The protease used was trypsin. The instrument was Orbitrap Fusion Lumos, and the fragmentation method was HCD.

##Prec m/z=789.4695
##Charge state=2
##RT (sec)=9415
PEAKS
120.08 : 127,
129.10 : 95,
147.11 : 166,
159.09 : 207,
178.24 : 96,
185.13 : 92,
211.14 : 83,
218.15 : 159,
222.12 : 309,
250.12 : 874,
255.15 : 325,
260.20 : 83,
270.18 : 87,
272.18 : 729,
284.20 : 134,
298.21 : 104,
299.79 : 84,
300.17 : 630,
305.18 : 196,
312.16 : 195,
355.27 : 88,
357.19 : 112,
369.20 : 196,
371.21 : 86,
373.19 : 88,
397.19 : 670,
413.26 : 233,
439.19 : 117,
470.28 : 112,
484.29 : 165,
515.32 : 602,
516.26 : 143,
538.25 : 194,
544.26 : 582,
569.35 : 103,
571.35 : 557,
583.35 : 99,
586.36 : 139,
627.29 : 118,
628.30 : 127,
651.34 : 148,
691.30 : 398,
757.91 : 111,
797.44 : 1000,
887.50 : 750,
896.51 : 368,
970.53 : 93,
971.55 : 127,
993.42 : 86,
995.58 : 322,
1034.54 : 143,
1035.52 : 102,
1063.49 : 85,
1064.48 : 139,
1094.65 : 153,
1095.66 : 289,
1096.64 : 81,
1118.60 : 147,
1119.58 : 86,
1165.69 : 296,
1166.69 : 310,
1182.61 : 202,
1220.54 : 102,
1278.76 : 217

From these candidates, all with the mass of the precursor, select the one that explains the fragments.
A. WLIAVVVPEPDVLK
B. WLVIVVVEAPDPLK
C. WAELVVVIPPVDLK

Choice A, WLIAVVVPEPDVLK.

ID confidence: 99%
Peak identities: {"129.10": "y1-H2O", "147.11": "y1", "159.09": "immonium W", "260.20": "y2", "270.18": "int(AVV)", "272.18": "a2", "284.20": "int(IAV)", "298.21": "int(LIA)", "300.17": "b2", "312.16": "int(PDV)", "413.26": "b3", "484.29": "b4", "538.25": "int(PEPDV)", "571.35": "y5", "583.35": "y11++", "651.34": "int(PEPDVL)", "797.44": "y7", "896.51": "y8", "995.58": "y9", "1094.65": "y10", "1165.69": "y11", "1166.69": "y11 13C", "1278.76": "y12"}